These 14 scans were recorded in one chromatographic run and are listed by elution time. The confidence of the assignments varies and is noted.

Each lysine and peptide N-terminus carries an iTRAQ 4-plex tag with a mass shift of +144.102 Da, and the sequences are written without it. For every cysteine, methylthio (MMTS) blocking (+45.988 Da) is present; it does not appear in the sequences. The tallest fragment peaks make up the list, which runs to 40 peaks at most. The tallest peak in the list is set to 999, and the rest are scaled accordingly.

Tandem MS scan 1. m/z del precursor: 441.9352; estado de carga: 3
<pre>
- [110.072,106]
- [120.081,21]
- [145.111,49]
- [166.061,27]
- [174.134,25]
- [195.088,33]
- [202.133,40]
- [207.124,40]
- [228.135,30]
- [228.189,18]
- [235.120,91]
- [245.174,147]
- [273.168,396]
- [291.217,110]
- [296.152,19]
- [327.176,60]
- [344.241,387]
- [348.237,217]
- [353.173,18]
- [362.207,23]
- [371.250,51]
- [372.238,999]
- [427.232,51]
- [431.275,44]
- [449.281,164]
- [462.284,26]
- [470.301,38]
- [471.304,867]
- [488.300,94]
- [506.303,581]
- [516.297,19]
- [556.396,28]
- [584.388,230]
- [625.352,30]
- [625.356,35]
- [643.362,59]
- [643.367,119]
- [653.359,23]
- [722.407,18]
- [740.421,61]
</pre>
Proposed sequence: GAVVLPHGTGK (confidence 99%)
Mass error: -5.8 ppm
Labelled peaks: 110.07 -> imm H | 145.11 -> cleaved tag | 174.13 -> a1 | 195.09 -> internal-HG | 202.13 -> b1 | 207.12 -> internal-PH-CO | 235.12 -> internal-PH | 245.17 -> a2 | 273.17 -> b2 | 291.22 -> y1 | 344.24 -> a3 | 348.24 -> y2 | 372.24 -> b3 | 431.28 -> y3-H2O | 449.28 -> y3 | 471.30 -> b4 | 488.30 -> y4-H2O | 506.30 -> y4 | 556.40 -> a5 | 584.39 -> b5 | 625.36 -> y5-H2O | 643.36 -> y5 | 722.41 -> y6-H2O | 740.42 -> y6

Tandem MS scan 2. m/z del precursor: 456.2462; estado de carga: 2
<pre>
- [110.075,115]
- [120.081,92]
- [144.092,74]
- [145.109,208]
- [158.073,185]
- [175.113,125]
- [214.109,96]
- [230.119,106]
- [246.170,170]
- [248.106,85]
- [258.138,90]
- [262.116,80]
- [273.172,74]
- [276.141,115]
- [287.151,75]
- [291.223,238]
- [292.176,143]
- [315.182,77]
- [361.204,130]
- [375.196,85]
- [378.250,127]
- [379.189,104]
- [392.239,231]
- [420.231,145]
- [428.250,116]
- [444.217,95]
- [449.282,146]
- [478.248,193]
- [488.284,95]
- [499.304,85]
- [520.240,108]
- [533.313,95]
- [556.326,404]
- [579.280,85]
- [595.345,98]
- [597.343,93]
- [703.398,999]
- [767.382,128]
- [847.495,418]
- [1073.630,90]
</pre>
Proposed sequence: FGALGM[Oxidation]R (confidence 90%)
Mass error: -4.2 ppm
Labelled peaks: 120.08 -> imm F | 145.11 -> cleaved tag | 292.18 -> b1 | 392.24 -> a3 | 420.23 -> b3 | 533.31 -> b4

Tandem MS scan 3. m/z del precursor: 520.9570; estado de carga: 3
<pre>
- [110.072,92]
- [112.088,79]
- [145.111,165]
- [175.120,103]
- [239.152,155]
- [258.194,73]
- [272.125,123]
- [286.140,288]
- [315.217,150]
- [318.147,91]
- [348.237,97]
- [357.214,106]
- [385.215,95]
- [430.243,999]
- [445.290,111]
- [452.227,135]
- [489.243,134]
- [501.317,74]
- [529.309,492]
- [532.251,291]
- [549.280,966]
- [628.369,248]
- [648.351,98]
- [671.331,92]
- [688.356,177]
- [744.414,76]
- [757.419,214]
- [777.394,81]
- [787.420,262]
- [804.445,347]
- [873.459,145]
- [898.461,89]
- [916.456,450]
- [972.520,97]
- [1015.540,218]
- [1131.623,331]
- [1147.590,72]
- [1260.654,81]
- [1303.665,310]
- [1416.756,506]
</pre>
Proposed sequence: LGDVVEVRPGYGR (confidence 99%)
Mass error: -3.2 ppm
Labelled peaks: 112.09 -> imm R-NH3 | 145.11 -> cleaved tag | 175.12 -> y1 | 258.19 -> b1 | 272.13 -> internal-GDV | 315.22 -> b2 | 318.15 -> internal-PGY | 430.24 -> b3 | 452.23 -> y4 | 501.32 -> a4 | 529.31 -> b4 | 532.25 -> y5-NH3 | 549.28 -> y5 | 628.37 -> b5 | 688.36 -> y6-NH3 | 757.42 -> b6 | 787.42 -> y7-NH3 | 804.45 -> y7 | 916.46 -> y8-NH3 | 1015.54 -> y9-NH3 | 1131.62 -> y10 | 1303.67 -> y12

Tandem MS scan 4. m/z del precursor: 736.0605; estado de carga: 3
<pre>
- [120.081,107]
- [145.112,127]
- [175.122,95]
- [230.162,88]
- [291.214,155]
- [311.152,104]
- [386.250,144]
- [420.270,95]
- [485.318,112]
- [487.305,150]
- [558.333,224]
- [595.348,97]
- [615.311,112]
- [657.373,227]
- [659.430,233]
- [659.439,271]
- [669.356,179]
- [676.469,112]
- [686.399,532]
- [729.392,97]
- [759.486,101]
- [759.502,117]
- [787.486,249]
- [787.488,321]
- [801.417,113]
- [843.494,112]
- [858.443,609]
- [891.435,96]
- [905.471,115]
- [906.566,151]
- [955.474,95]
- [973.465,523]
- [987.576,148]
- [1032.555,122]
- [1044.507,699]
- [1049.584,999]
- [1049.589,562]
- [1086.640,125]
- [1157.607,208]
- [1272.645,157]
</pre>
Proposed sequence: KLEQFDIADGDQAQAIR (confidence 99%)
Mass error: -1.7 ppm
Labelled peaks: 120.08 -> imm F | 175.12 -> y1 | 487.31 -> y4 | 558.33 -> y5 | 659.43 -> b3 | 669.36 -> y6-NH3 | 686.40 -> y6 | 759.50 -> a4 | 787.49 -> b4 | 801.42 -> y7 | 858.44 -> y8 | 955.47 -> y9-H2O | 973.47 -> y9 | 1032.56 -> b6-NH3 | 1044.51 -> y10 | 1049.59 -> b6 | 1157.61 -> y11

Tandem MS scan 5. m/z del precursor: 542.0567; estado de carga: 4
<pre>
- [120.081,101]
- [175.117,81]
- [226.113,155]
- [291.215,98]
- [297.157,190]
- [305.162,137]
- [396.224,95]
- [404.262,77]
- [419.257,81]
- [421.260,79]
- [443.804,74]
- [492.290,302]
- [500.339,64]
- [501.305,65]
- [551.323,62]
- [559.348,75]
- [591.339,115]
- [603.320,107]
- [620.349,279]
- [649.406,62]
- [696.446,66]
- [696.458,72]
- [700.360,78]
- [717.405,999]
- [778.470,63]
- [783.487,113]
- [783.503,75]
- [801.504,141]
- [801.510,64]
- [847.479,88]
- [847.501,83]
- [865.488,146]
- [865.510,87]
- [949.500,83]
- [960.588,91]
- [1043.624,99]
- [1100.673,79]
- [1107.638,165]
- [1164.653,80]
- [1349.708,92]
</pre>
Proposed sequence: M[Oxidation]KLTSIEGQGVPQAVFR (confidence 99%)
Mass error: +2.7 ppm
Labelled peaks: 120.08 -> imm F | 175.12 -> y1 | 297.16 -> internal-PQA | 305.16 -> y2-NH3 | 396.22 -> internal-VPQA | 421.26 -> y3 | 492.29 -> y4 | 500.34 -> b2-CH4SO | 603.32 -> y5-NH3 | 620.35 -> y5 | 717.41 -> y6 | 778.47 -> b4 | 801.50 -> b5-CH4SO | 847.50 -> b5-H2O | 865.51 -> b5 | 960.59 -> b6-H2O | 1107.64 -> b7 | 1164.65 -> b8 | 1349.71 -> b10

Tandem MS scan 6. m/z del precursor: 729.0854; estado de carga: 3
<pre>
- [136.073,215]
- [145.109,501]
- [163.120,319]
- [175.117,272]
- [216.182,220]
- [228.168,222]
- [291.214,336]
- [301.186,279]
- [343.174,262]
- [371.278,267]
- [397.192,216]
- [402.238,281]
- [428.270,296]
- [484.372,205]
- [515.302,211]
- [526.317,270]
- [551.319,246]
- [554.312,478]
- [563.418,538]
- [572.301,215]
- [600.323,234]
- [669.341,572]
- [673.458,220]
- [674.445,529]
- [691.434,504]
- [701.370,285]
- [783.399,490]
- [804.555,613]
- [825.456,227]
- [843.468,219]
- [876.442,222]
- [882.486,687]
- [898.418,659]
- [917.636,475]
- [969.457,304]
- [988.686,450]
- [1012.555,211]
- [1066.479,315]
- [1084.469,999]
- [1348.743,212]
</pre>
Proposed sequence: VFYDNDADLALIQKK (confidence 99%)
Mass error: +8.6 ppm
Labelled peaks: 136.07 -> imm Y | 145.11 -> cleaved tag | 216.18 -> a1 | 291.21 -> y1 | 526.32 -> a3 | 554.31 -> b3 | 563.42 -> y2 | 669.34 -> b4 | 674.45 -> y3-NH3 | 783.40 -> b5 | 804.56 -> y4 | 898.42 -> b6 | 917.64 -> y5 | 969.46 -> b7 | 988.69 -> y6 | 1066.48 -> b8-H2O | 1084.47 -> b8

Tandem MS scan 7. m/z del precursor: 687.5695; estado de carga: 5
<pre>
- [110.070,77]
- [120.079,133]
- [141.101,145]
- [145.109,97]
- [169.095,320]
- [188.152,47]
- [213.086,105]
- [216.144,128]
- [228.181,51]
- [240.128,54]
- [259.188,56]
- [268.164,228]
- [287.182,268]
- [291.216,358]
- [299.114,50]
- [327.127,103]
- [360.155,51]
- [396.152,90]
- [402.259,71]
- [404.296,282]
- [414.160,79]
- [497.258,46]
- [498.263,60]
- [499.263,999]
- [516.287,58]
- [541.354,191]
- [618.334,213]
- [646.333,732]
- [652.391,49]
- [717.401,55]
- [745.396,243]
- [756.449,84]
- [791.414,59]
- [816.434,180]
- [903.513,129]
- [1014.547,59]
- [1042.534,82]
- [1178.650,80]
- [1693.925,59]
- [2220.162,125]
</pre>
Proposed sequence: AAPDFVAPAVMPDNSINEKFQFSQHIK (confidence 99%)
Mass error: +7.1 ppm
Labelled peaks: 110.07 -> imm H | 120.08 -> imm F | 141.10 -> internal-AP-CO | 145.11 -> cleaved tag | 169.10 -> internal-AP | 188.15 -> a1 | 213.09 -> internal-PD | 216.14 -> b1 | 259.19 -> a2 | 268.16 -> internal-VAP | 287.18 -> b2 | 291.22 -> y1 | 327.13 -> internal-PDN | 360.16 -> internal-PDF | 404.30 -> y2 | 414.16 -> internal-PDNS | 499.26 -> b4 | 516.29 -> y7++ | 541.35 -> y3 | 618.33 -> a5 | 646.33 -> b5 | 652.39 -> y4-NH3 | 717.40 -> y9-NH3++ | 745.40 -> b6 | 756.45 -> y5 | 816.43 -> b7 | 903.51 -> y6 | 1014.55 -> y7-NH3 | 1178.65 -> y8 | 1693.93 -> y11 | 2220.16 -> y16

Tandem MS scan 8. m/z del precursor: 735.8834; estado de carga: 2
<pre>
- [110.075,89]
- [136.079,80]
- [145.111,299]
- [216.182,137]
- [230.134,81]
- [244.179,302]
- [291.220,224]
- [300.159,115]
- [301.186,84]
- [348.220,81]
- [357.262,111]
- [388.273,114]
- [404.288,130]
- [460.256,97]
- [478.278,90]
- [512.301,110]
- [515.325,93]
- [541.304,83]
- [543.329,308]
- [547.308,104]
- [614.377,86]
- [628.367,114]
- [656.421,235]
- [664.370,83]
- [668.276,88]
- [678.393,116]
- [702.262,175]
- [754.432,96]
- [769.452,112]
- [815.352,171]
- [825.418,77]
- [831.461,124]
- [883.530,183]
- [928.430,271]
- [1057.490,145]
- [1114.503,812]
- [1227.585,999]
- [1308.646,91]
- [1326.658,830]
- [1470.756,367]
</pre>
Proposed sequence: VIGELINTCYR (confidence 99%)
Mass error: +2.0 ppm
Labelled peaks: 136.08 -> imm Y | 145.11 -> cleaved tag | 216.18 -> a1 | 244.18 -> b1 | 357.26 -> b2 | 543.33 -> b4 | 656.42 -> b5 | 702.26 -> y5 | 815.35 -> y6 | 883.53 -> b7 | 928.43 -> y7 | 1057.49 -> y8 | 1114.50 -> y9 | 1227.59 -> y10 | 1470.76 -> precursor

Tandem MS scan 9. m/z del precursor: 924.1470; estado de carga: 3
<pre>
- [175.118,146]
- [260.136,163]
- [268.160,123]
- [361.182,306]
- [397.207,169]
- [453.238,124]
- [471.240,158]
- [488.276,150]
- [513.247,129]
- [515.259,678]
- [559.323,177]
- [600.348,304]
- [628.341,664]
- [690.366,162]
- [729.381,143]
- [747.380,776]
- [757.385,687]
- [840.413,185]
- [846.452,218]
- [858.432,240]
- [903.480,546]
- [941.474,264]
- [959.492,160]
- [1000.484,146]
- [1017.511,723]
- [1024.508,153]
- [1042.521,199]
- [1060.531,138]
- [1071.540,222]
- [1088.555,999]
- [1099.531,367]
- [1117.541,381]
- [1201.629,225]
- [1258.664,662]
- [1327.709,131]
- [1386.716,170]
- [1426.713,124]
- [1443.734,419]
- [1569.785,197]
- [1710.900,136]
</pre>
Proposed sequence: DTPGIETTTGPLGQGLANGVGMALAER (confidence 99%)
Mass error: +3.7 ppm
Labelled peaks: 175.12 -> y1 | 260.14 -> b1 | 361.18 -> b2 | 397.21 -> internal-PGIE | 488.28 -> y4 | 515.26 -> b4 | 559.32 -> y5 | 600.35 -> a5 | 628.34 -> b5 | 690.37 -> y6 | 729.38 -> y7-H2O | 747.38 -> y7 | 757.39 -> b6 | 840.41 -> b7-H2O | 846.45 -> y8 | 858.43 -> b7 | 903.48 -> y9 | 941.47 -> b8-H2O | 959.49 -> b8 | 1000.48 -> y10-NH3 | 1017.51 -> y10 | 1042.52 -> b9-H2O | 1060.53 -> b9 | 1071.54 -> y11-NH3 | 1088.56 -> y11 | 1099.53 -> b10-H2O | 1117.54 -> b10 | 1201.63 -> y12 | 1258.66 -> y13 | 1327.71 -> b12 | 1386.72 -> y14 | 1426.71 -> y15-NH3 | 1443.73 -> y15 | 1569.79 -> b15 | 1710.90 -> y18

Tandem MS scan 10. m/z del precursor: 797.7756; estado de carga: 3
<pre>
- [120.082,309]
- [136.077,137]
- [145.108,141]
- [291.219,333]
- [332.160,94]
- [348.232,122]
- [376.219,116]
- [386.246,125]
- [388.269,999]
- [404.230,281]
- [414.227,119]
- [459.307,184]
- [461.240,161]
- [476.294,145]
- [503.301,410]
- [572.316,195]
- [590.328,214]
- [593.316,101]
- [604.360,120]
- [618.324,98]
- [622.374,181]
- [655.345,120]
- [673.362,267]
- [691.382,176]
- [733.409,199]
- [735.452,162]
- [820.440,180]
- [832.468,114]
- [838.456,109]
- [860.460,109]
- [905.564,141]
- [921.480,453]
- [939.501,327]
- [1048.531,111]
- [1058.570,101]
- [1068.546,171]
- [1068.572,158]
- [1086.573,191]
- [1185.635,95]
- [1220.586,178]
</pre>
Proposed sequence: TSAVSTFTFVEATGLLYAPK (confidence 99%)
Mass error: +3.0 ppm
Labelled peaks: 120.08 -> imm F | 136.08 -> imm Y | 291.22 -> y1 | 388.27 -> y2 | 404.23 -> b3 | 459.31 -> y3 | 503.30 -> b4 | 572.32 -> b5-H2O | 590.33 -> b5 | 604.36 -> y4-H2O | 622.37 -> y4 | 673.36 -> b6-H2O | 691.38 -> b6 | 735.45 -> y5 | 820.44 -> b7-H2O | 838.46 -> b7 | 905.56 -> y7 | 921.48 -> b8-H2O | 939.50 -> b8 | 1058.57 -> a9 | 1068.55 -> b9-H2O | 1086.57 -> b9 | 1185.64 -> b10

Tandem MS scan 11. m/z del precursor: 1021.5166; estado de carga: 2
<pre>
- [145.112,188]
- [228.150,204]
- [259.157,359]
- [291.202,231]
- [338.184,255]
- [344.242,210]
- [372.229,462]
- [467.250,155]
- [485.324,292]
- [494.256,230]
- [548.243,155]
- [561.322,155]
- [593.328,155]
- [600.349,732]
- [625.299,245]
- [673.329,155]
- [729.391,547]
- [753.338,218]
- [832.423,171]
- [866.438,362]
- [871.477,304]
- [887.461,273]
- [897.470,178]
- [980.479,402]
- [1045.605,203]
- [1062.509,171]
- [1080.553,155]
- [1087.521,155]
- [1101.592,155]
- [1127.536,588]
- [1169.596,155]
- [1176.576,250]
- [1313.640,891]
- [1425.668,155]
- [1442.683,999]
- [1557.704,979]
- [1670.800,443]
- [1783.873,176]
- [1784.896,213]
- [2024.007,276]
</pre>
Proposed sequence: NLLDEWFNLQSAEYR (confidence 99%)
Mass error: +7.8 ppm
Labelled peaks: 259.16 -> b1 | 338.18 -> y2 | 344.24 -> a2 | 485.32 -> b3 | 600.35 -> b4 | 625.30 -> y5 | 729.39 -> b5 | 753.34 -> y6 | 866.44 -> y7 | 897.47 -> b6-H2O | 980.48 -> y8 | 1127.54 -> y9 | 1176.58 -> b8 | 1313.64 -> y10 | 1425.67 -> y11-NH3 | 1442.68 -> y11 | 1557.70 -> y12 | 1670.80 -> y13 | 1783.87 -> y14

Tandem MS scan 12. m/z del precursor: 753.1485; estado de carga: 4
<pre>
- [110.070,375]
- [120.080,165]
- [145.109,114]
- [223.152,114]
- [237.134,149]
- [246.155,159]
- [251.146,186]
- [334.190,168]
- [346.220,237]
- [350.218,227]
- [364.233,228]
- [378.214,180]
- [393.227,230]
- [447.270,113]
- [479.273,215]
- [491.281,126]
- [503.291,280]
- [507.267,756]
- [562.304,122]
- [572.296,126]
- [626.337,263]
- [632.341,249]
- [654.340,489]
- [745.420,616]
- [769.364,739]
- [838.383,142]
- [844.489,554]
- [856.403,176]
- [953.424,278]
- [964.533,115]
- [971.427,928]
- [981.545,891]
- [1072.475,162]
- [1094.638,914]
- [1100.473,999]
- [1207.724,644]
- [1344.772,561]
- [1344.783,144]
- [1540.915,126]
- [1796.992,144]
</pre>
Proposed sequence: TFNFDSDEIAANPVHLLHVLETQVR (confidence 99%)
Mass error: +5.7 ppm
Labelled peaks: 110.07 -> imm H | 120.08 -> imm F | 145.11 -> cleaved tag | 237.13 -> internal-VH | 246.16 -> b1 | 334.19 -> internal-PVH | 350.22 -> internal-VHL | 364.23 -> internal-HLL | 393.23 -> b2 | 447.27 -> internal-PVHL | 479.27 -> a3 | 491.28 -> y8++ | 503.29 -> y4 | 507.27 -> b3 | 632.34 -> y5 | 654.34 -> b4 | 745.42 -> y6 | 769.36 -> b5 | 838.38 -> b6-H2O | 844.49 -> y7 | 856.40 -> b6 | 953.42 -> b7-H2O | 964.53 -> y8-NH3 | 971.43 -> b7 | 981.55 -> y8 | 1072.48 -> a8 | 1094.64 -> y9 | 1100.47 -> b8 | 1207.72 -> y10 | 1344.77 -> y11 | 1540.92 -> y13 | 1796.99 -> y16

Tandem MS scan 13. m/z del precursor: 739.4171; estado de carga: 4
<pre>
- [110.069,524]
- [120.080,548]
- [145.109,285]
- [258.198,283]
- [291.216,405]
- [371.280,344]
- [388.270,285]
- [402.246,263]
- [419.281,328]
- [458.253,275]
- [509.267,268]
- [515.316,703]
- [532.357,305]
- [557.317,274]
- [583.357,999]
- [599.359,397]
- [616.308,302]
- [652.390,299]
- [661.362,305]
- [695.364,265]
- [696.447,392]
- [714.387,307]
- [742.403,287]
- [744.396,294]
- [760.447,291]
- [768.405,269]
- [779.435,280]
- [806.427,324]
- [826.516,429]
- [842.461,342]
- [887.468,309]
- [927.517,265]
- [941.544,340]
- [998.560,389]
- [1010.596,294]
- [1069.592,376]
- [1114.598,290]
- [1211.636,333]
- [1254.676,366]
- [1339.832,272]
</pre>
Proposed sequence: QTKNPLLEQAEAAGEFIFFIQK (confidence 60%)
Labelled peaks: 120.08 -> imm F | 145.11 -> cleaved tag | 291.22 -> y1 | 402.25 -> y2-NH3 | 419.28 -> y2 | 532.36 -> y3 | 760.45 -> b4 | 1254.68 -> y9-H2O

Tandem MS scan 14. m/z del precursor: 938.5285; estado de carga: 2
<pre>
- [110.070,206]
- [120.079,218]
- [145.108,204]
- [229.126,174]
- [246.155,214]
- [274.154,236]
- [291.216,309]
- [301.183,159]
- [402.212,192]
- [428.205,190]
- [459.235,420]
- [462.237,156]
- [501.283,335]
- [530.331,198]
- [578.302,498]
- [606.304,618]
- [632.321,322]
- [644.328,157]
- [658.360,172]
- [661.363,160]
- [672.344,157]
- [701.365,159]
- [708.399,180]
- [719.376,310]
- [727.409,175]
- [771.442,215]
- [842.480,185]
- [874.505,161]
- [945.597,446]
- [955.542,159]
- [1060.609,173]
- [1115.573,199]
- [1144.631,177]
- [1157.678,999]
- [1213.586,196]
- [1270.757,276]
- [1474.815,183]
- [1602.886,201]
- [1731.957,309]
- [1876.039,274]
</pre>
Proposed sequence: EQGFLPDALLNFLVR (confidence 99%)
Mass error: +2.6 ppm
Labelled peaks: 120.08 -> imm F | 246.16 -> a1 | 274.15 -> b1 | 402.21 -> b2 | 459.24 -> b3 | 606.30 -> b4 | 701.37 -> b5-H2O | 719.38 -> b5 | 945.60 -> y8 | 1060.61 -> y9 | 1115.57 -> b9 | 1157.68 -> y10 | 1270.76 -> y11 | 1474.82 -> y13 | 1602.89 -> b13

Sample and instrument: The sample was sourced from Acidithiobacillus ferrooxidans ATCC 53993. Cells washed, sonicated; proteins precipitated, reduced (TCEP), alkylated (MMTS), trypsin-digested, iTRAQ 4-plex labelled (114 control, 115 adapted 100 mM CdSO4, 116 75 mM CdSO4 shock), pooled; nanoLC C18 250 min gradient, TripleTOF 5600 IDA. The sample: strain: ATCC 53993; material: cells; itraq mix: control (114), adapted to 100 mM CdSO4 (115), 60 min shock in 75 mM CdSO4 (116). The peptides result from digestion with trypsin. MS instrument: TripleTOF 5600.